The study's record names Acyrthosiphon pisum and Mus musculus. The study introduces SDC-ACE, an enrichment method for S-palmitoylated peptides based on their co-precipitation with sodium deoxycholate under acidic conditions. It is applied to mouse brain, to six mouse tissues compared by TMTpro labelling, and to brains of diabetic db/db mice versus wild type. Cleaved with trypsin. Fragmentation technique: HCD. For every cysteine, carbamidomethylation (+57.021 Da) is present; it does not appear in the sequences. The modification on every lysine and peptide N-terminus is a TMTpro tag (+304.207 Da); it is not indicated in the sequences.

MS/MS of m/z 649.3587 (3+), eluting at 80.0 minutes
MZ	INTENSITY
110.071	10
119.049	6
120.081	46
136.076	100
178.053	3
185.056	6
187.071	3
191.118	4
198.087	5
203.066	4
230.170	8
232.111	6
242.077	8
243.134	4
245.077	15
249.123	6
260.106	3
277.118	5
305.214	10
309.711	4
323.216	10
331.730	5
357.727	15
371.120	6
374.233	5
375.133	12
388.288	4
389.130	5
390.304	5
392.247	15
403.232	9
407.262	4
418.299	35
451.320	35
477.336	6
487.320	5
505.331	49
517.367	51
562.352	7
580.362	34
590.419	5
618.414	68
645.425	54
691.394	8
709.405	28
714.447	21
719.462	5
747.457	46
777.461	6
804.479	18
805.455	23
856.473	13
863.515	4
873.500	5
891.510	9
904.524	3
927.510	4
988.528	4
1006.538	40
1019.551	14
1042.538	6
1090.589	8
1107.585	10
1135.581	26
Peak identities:
451.320,y1 +K
580.362,y2 +E
709.405,y3 +E
856.473,y4 +F
927.510,y5 +A
1042.538,y6 +D
418.299,b1 +L
517.367,b2 +V
645.425,b3 +Q
805.455,b4 +C
904.524,b5 +V
1019.551,b6 +D
1090.589,b7 +A
562.352,y2-H2O
691.394,y3-H2O
390.304,a1
777.461,a4
375.133,int(CVD)
120.081,immonium F
305.214,intact tag
Peptide matches:
1. LVQCVDAFEEK - 99%
PTMs: only the fixed ones; Elemental formula: C74[13C]14H142N16[15N]4O26S; Calculated mass: 1945.0476 Da; Bonds covered: 10 of 10; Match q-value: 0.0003; From protein: Myosin light chain kinase, smooth muscle (Mylk, Q6PDN3); Protein's organism: Mus musculus; Observed mass: 1945.054 Da